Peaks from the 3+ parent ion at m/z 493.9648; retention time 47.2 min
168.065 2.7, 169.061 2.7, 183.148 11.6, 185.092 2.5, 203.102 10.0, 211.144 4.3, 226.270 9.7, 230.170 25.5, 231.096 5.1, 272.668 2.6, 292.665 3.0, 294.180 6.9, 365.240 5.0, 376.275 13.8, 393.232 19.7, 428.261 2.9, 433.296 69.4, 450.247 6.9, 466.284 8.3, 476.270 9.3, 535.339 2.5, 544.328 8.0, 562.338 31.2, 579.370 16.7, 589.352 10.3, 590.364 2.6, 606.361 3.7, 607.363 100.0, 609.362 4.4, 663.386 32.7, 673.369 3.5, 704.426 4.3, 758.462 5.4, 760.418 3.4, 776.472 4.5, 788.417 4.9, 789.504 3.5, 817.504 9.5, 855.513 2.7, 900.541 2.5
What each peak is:
| m/z | ion |
|---|---|
| 376.275 | y1 |
| 433.296 | y2 |
| 562.338 | y3 |
| 663.386 | y4 |
| 776.472 | y5 |
| 544.328 | y8++ |
| 393.232 | b1 |
| 607.363 | b3 |
| 817.504 | b5 |
| 272.668 | y3-H2O++ |
| 758.462 | y5-H2O |
| 855.513 | y6-H2O |
| 428.261 | y6-H2O++ |
| 476.270 | b2-H2O |
| 589.352 | b3-H2O |
| 900.541 | b6-H2O |
| 365.240 | a1 |
| 466.284 | a2 |
| 579.370 | a3 |
| 789.504 | a5 |
| 183.148 | internal LP-CO |
| 203.102 | internal TE-CO |
| 211.144 | internal LP |
| 231.096 | internal TE |
| 230.170 | whole tag |
Suggested sequence: [TMT6plex]-YTLPLTEGK[TMT6plex]
Match probability: 99%
Modifications: a TMT 6/10/11-plex tag on the N-terminus and a TMT 6/10/11-plex tag on K9
Elemental formula: C63[13C]8H116N12[15N]2O19
Calculated monoisotopic mass: 1478.8750 Da
Precursor error: -1.7 ppm
Matched intensity: 87%
Bonds covered: 7 of 8
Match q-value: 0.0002
From protein: Myoferlin (MYOF, Q9NZM1)
Protein positions: 704-712
Organism: Homo sapiens

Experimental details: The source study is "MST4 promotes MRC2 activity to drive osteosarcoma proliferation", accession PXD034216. The biological source of the sample is Homo sapiens. Recorded for this sample: strain: SaOS-2; material: osteosarcoma cells; tmt mix: MST4 overexpression and empty vector control, three replicates each. Proteolysis was carried out with trypsin. Instrument: Orbitrap Fusion; fragmentation: HCD.